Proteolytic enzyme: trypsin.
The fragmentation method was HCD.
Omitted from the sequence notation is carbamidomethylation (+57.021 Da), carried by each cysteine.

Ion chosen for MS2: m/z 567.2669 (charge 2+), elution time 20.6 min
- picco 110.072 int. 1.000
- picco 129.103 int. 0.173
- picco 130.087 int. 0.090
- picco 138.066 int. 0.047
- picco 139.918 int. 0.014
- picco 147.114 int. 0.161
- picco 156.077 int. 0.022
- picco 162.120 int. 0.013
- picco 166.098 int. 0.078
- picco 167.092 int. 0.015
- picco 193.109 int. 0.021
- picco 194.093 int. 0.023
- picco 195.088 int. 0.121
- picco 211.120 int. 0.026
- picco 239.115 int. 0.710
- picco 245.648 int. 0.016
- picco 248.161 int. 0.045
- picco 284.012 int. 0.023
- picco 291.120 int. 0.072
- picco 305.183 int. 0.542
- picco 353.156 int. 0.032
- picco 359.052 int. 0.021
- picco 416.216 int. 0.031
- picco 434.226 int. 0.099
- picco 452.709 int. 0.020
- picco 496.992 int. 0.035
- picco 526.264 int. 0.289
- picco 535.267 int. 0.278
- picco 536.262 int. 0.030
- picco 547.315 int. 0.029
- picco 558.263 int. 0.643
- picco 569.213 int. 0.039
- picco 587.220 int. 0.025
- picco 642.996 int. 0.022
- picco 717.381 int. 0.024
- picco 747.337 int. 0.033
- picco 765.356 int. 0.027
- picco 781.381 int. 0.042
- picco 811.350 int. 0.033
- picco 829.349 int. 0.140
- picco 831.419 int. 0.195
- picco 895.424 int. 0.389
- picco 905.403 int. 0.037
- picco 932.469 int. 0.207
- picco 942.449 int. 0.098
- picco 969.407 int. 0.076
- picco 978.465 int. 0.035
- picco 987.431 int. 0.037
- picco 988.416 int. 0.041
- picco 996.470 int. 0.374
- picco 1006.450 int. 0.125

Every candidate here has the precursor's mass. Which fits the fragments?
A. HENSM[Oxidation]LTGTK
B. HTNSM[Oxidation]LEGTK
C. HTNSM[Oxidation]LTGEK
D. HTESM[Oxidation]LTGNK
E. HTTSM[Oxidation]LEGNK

Answer: B

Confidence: 99%
Peak labels: {"immonium H": 110.072, "y1-H2O": 129.103, "y1-NH3": 130.087, "y1": 147.114, "a2": 211.120, "b2": 239.115, "y2": 248.161, "y3": 305.183, "b3": 353.156, "y4-H2O": 416.216, "y4": 434.226, "precursor-CH4SO^2+": 535.267, "y5": 547.315, "precursor-H2O^2+": 558.263, "b5-H2O": 569.213, "b5": 587.220, "y7-CH4SO": 717.381, "b7-CH4SO": 765.356, "y7": 781.381, "b7-H2O": 811.350, "b7": 829.349, "y8-CH4SO": 831.419, "y8": 895.424, "y9-CH4SO": 932.469, "b9-H2O": 969.407, "y9-H2O": 978.465, "b9": 987.431, "y9": 996.470}